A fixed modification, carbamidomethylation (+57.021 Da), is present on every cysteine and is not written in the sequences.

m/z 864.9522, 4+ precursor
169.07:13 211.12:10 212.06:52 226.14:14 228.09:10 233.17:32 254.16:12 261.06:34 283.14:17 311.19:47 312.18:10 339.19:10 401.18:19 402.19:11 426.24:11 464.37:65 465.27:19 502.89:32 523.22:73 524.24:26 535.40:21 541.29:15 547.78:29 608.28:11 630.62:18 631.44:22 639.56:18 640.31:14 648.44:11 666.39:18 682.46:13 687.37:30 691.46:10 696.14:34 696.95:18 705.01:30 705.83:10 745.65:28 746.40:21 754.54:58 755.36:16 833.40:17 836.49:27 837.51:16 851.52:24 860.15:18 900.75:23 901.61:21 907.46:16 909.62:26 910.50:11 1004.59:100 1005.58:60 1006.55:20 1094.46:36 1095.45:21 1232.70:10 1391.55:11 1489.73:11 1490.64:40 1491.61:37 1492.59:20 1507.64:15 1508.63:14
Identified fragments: no ion series assigned
Putative IDs: none found
Precursor neutral mass: 3455.780 Da

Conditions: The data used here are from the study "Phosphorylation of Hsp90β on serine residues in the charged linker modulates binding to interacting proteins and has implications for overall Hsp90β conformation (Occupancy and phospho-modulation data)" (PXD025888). Species: Homo sapiens. Instrument used: Orbitrap Fusion. Fragment tolerance: 0.5 m/z.